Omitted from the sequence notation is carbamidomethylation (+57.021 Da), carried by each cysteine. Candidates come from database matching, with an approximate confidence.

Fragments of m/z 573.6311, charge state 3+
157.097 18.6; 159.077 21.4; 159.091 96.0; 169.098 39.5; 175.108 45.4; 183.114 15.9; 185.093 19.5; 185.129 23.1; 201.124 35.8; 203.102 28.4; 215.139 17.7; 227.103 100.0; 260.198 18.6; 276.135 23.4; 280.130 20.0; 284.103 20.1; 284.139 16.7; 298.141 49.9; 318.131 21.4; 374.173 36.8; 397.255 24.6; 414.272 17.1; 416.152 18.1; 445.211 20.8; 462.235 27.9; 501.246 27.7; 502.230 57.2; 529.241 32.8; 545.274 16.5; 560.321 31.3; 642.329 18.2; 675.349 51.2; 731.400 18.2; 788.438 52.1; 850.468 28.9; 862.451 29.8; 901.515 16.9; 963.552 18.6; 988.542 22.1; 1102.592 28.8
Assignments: 260.198 (y2) | 397.255 (y3) | 560.321 (y4) | 675.349 (y5) | 788.438 (y6) | 901.515 (y7) | 988.542 (y8) | 1102.592 (y9) | 203.102 (b2) | 318.131 (b3) | 185.093 (b2-H2O) | 175.108 (a2) | 501.246 (LWNS internal) | 529.241 (DLWN internal) | 159.091 (immonium W)
Interpretation: TTDLWNSLIDYHIK, 99%
Calculated monoisotopic mass: 1717.8675 Da; Precursor error: +2.3 ppm; Observed mass: 1717.871 Da

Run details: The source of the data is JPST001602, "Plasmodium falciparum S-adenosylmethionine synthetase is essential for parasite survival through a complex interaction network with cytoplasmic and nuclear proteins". Sample conditions: organism: Plasmodium falciparum; strain: NF54; extract: streptavidin pull-down of biotinylated proteins; method: nanoLC-MS/MS Orbitrap Exploris 480 DDA positive mode. Digestion protease: trypsin. Fragmentation was done with HCD.